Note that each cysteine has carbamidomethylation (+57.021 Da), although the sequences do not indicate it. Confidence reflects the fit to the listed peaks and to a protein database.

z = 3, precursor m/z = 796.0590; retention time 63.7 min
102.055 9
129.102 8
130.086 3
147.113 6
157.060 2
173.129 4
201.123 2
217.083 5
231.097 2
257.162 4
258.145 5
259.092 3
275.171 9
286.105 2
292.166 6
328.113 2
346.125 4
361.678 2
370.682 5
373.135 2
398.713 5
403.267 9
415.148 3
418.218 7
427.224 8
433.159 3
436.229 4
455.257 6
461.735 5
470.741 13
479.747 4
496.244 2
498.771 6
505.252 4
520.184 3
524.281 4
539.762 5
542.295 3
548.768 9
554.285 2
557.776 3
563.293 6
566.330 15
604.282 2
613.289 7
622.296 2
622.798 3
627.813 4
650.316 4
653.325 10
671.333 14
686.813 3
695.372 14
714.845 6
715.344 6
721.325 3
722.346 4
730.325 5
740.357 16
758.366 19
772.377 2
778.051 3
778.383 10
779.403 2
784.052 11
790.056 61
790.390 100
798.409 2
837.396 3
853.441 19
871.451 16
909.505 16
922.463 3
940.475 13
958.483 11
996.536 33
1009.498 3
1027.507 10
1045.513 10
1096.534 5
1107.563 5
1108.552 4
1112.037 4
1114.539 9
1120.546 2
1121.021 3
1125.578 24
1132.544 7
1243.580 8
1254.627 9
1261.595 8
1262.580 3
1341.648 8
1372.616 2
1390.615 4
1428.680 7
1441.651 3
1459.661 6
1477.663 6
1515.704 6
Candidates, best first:
  (ac)-RETIESLSSSEESITEYKQK - 99%
PTMs: acetylation on the N-terminus; Chemical formula: C100H164N26O41; Monoisotopic mass: 2385.1547 Da; Precursor error: +0.2 ppm; Bond coverage: 16 of 19; Organism: Homo sapiens; Residues whose order the peaks leave open: R1-I4
Annotated peaks: 102.06 -> immonium E | 129.10 -> y1-H2O+ | 130.09 -> y1-NH3+ | 147.11 -> y1+ | 173.13 -> int(SL-CO) | 201.12 -> int(SL) | 217.08 -> int(ES) | 231.10 -> int(ET) | 257.16 -> y2-H2O+ | 258.15 -> y2-NH3+ | 259.09 -> int(EE) | 275.17 -> y2+ | 292.17 -> int(YK) | 328.11 -> int(SEE-H2O) | 346.13 -> int(SEE) | 370.68 -> b6-H2O++ | 398.71 -> y6++ | 403.27 -> y3+ | 427.22 -> b7-H2O++ | 433.16 -> int(SSEE) | 436.23 -> b7++ | 455.26 -> y7++ | 470.74 -> b8-H2O++ | 479.75 -> b8++ | 498.77 -> y8++ | 524.28 -> b4-H2O+ | 542.30 -> b4+ | 554.29 -> y9-H2O++ | 557.78 -> b10-H2O++ | 563.29 -> y9++ | 566.33 -> y4+ | 622.30 -> b11-H2O++ | 622.80 -> b11-H2O++ isotope | 627.81 -> y10++ | 653.33 -> b5-H2O+ | 671.33 -> b5+ | 686.81 -> b12-H2O++ | 695.37 -> y5+ | 714.85 -> y12++ | 715.34 -> y12++ isotope | 730.33 -> b13-H2O++ | 740.36 -> b6-H2O+ | 758.37 -> b6+ | 779.40 -> y6-NH3+ | 790.06 -> precursor-H2O+++ | 790.39 -> precursor-NH3+++ | 837.40 -> b15-H2O++ | 853.44 -> b7-H2O+ | 871.45 -> b7+ | 909.51 -> y7+ | 940.48 -> b8-H2O+ | 958.48 -> b8+ | 996.54 -> y8+ | 1027.51 -> b9-H2O+ | 1045.51 -> b9+ | 1107.56 -> y9-H2O+ | 1108.55 -> y9-NH3+ | 1114.54 -> b10-H2O+ | 1120.55 -> b19++ | 1125.58 -> y9+ | 1132.54 -> b10+ | 1243.58 -> b11-H2O+ | 1254.63 -> y10+ | 1261.60 -> b11+ | 1341.65 -> y11+ | 1372.62 -> b12-H2O+ | 1390.62 -> b12+ | 1428.68 -> y12+ | 1459.66 -> b13-H2O+ | 1477.66 -> b13+ | 1515.70 -> y13+

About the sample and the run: Sample species: Homo sapiens. Note that fragmentation was by HCD.